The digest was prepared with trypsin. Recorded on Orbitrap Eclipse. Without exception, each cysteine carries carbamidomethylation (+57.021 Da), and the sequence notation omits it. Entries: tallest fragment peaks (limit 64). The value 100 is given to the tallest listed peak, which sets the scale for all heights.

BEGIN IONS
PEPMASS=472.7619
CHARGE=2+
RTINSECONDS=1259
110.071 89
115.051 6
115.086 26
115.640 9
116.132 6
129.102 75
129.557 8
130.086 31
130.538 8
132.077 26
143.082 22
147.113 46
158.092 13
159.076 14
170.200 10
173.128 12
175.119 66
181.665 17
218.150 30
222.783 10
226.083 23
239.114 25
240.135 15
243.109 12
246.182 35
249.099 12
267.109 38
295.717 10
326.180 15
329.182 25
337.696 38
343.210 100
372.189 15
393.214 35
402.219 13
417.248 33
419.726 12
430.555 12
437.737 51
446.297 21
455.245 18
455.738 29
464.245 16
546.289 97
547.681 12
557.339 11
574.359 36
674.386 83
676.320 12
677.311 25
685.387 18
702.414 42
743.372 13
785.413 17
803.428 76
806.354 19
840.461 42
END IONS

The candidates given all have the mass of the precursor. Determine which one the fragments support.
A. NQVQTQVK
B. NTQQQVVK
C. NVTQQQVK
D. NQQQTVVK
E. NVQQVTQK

D - NQQQTVVK.

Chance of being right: 99%
Fragment assignments: y1-H2O = 129.102, y1-NH3 = 130.086, y1 = 147.113, b2-NH3 = 226.083, b2 = 243.109, y2 = 246.182, y4 = 446.297, parent-NH3(2+) = 464.245, y5 = 574.359, y6-NH3 = 685.387, y6 = 702.414